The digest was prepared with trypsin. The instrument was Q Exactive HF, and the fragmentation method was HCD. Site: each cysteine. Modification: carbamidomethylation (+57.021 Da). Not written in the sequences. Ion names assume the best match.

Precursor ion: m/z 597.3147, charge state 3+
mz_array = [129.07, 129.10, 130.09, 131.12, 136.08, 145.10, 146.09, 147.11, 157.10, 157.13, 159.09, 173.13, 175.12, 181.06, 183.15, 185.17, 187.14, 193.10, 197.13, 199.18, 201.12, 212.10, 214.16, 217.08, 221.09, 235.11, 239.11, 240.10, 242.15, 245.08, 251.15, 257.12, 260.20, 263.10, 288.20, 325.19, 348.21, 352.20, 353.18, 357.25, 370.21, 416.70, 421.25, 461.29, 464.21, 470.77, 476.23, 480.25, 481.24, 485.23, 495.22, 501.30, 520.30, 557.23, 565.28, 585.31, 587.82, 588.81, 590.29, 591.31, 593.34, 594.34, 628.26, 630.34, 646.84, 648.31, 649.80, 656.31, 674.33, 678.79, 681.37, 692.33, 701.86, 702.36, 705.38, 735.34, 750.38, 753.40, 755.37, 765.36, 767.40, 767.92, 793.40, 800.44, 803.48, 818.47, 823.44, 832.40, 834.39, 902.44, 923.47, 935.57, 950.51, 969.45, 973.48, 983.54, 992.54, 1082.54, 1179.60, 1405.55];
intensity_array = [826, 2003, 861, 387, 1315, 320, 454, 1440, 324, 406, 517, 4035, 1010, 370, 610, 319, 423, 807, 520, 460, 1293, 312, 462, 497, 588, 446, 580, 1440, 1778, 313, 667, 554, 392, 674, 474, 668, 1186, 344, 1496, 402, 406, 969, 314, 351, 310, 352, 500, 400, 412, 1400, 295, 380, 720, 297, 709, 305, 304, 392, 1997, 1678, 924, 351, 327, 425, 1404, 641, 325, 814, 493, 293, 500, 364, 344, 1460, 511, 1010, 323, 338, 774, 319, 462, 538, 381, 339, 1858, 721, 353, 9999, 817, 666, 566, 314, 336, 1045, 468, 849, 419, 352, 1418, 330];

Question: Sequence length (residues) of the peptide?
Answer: Length: 15 residues.

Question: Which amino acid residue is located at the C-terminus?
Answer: R (arginine).

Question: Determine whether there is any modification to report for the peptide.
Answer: No reportable modification.

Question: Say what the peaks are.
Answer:
175.12 y(1)+
648.31 y(5)+
735.34 y(6)+
832.40 y(7)+
416.70 y(7)++
969.45 y(8)+
485.23 y(8)++
1082.54 y(9)+
1179.60 y(10)+
590.29 y(10)++
646.84 y(11)++
767.40 y(13)++
257.12 b(2)+
370.21 b(3)+
476.23 y(8)-H2O++
701.86 y(12)-H2O++
702.36 y(12)-NH3++
239.11 b(2)-H2O+
240.10 b(2)-NH3+
352.20 b(3)-H2O+
353.18 b(3)-NH3+
480.25 b(4)-H2O+
481.24 b(4)-NH3+
593.34 b(5)-H2O+
803.48 b(7)-H2O+
470.77 b(8)-H2O++
591.31 p-H2O+++
214.16 internal-QL-CO
242.15 internal-QL
251.15 internal-LH
348.21 internal-PLH
461.29 internal-LPLH
159.09 imm(W)

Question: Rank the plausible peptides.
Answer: QQLQLPLHPSWEASR 99%

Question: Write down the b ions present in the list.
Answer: b2 and b3.

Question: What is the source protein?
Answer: Serum response factor-binding protein 1 (SRFBP1, Q8NEF9), residues 394 to 408.

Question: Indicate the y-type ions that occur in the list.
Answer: y1, y5, y6, y7, y8, y9, y10, y11 and y13.

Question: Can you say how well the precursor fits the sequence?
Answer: Calculated m/z: 597.3163; error: -2.7 ppm.